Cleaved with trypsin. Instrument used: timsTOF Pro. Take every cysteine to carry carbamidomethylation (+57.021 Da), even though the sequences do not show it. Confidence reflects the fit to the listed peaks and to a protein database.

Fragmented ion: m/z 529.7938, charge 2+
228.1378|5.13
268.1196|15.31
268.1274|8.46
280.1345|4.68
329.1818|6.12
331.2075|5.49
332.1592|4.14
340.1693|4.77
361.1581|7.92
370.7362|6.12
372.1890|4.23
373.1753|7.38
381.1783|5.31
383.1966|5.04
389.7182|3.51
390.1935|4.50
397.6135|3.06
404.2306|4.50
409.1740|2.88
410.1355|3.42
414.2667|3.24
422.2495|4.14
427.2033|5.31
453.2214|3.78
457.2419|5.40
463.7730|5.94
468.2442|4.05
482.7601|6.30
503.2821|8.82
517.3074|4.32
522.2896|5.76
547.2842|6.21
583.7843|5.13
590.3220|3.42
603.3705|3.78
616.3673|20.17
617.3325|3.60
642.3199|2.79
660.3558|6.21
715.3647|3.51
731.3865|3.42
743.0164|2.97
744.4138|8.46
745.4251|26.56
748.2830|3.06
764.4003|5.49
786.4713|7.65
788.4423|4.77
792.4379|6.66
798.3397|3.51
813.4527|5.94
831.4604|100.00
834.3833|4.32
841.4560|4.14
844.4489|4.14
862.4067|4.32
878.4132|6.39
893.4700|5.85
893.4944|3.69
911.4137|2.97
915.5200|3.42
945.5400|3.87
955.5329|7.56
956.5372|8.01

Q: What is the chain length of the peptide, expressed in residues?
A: It has 10 residues.

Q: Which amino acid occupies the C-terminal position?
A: Lysine (K)

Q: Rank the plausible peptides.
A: NLSGALIQDK (99%)

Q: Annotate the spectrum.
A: 831.46 [y8] | 616.37 [y5] | 503.28 [y4] | 744.41 [y7] | 373.18 [y3-NH3] | 329.18 [internal LSGA] | 463.77 [y9-H2O^2] | 813.45 [y8-H2O] | 228.14 [b2] | 390.19 [y3] | 372.19 [b4]